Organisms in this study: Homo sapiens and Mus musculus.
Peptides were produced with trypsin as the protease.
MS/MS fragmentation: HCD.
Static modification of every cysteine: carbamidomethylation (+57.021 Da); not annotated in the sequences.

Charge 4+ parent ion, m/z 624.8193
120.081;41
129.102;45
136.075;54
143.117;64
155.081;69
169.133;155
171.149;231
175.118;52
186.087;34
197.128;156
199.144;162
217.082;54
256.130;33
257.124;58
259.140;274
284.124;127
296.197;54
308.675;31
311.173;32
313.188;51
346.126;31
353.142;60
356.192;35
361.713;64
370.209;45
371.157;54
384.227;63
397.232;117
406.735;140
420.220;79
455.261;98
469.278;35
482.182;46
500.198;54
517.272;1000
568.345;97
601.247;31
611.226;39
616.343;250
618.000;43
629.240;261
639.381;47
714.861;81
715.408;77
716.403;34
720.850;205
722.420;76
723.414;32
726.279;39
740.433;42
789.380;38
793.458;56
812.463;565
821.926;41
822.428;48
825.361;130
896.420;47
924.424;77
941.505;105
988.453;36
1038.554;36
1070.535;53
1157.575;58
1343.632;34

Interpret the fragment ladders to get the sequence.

The 4+ precursor at m/z 624.8193 corresponds to a neutral mass of 2495.248 Da.

y series (read from the C-terminus; start 19.018, water plus a proton):
y1 175.118: +156.100 = R
y? 420.220: +245.102 = possibly M + N (order not shown)
y? 517.272: +97.052 = P
y? 616.343: +99.071 = V
y? 715.408: +99.065 = V
y? 812.463: +97.055 = P
y? 941.505: +129.042 = E
y? 1070.535: +129.030 = E
y? 1157.575: +87.040 = S
y? 1343.632: +186.057 = possibly A + D, or E + G (order not shown)
Taking the last y ion from MH+ leaves 1152.62 = an unread stretch

b ions: N-terminus first, starting mass one proton (1.007):
b2 199.144: +198.137 = a mass that would fit V + V
b3 313.188: +114.044 = N
b4 384.227: +71.039 = A
b5 455.261: +71.034 = A
b6 568.345: +113.084 = L/I
b7 639.381: +71.036 = A
b8 740.433: +101.052 = T

From b 740.433, y 1343.632 and the neutral mass: 413.20 = an unread stretch

From these steps alone: [198.137 Da]NAALAT[413.20 Da][186.057 Da]SEEPVVP[245.102 Da]R. Leu and Ile weigh the same, so both are written L.

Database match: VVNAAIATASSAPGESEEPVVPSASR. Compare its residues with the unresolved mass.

VV accounts for the 198.137 gap (calc. 198.137).
ASSAP accounts for the 413.20 gap (calc. 413.191).
GE accounts for the 186.057 gap (calc. 186.064).
SAS accounts for the 245.102 gap (calc. 245.101).
The whole peptide comes to 2495.250 Da, against 2495.248 measured.

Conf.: 99%
Identified fragments:
internal PG 155.081
internal PV-CO 169.133
a2 171.149
y1 175.118
internal NA 186.087
internal PV 197.128
b2 199.144
internal ES 217.082
internal SAP 256.130
internal NAA 257.124
y5^2 259.140
internal PGE 284.124
internal PVV 296.197
y6^2 308.675
b3 313.188
internal ESE 346.126
internal VNAA 356.192
internal NAAI 370.209
internal PGES 371.157
b4 384.227
y8^2 406.735
y4 420.220
b5 455.261
internal PGESE 500.198
y5 517.272
b6 568.345
y6 616.343
internal PGESEE 629.240
b7 639.381
y7 715.408
y14^2 720.850
b8-H2O 722.420
b8 740.433
b9-H2O 793.458
y8 812.463
y9 941.505
b12-H2O 1038.554
y10 1070.535
y11 1157.575
y13 1343.632